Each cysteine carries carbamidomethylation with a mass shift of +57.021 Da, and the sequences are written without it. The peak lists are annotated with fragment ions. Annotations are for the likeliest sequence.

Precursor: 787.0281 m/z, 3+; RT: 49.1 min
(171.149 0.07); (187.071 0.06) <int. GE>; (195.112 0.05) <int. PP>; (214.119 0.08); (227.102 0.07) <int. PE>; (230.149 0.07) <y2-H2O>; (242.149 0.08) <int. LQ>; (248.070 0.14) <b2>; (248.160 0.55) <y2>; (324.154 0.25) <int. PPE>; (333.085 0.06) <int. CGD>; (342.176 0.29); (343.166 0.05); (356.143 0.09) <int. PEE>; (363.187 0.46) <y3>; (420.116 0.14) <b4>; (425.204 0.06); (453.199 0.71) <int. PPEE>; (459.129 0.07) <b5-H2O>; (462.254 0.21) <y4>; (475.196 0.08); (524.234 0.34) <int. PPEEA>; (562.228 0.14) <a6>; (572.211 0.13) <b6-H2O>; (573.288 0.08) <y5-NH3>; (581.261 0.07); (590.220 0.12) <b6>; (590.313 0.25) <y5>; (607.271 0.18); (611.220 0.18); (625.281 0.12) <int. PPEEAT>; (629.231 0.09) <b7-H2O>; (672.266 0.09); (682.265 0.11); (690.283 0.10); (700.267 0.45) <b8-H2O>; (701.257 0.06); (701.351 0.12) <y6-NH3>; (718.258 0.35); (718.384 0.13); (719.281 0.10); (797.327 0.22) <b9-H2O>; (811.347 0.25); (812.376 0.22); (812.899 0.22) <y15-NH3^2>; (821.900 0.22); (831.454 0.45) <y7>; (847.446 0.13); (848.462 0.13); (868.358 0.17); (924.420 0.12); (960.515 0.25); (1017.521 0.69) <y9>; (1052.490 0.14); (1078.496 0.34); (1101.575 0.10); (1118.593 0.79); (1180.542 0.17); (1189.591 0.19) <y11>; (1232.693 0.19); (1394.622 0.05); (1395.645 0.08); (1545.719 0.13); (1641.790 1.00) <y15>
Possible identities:
- SCGDGIGAPPEEATGELQQVDTK | 99%
Modifications: only the fixed ones
Elemental formula: C96H155N27O40S
Calculated monoisotopic mass: 2358.0645 Da
Bond coverage: 11 of 22
Source protein: Vacuolar protein sorting/targeting protein 10 (SMACR_04327, A0A8S9A505)
Position in protein: 679-701
Species: Sordaria macrospora
Precursor neutral mass: 2358.062 Da

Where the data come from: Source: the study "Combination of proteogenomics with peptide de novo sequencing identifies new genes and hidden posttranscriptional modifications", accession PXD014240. Source organism: Sordaria macrospora. Recorded for this sample: strain: R19027 (wild type); genotype: wild type; genome: PRJNA391581; material: mycelium; time: 7 days; medium: BMM liquid medium; method: trypsin digestion, pH 8. The enzyme used for digestion was trypsin.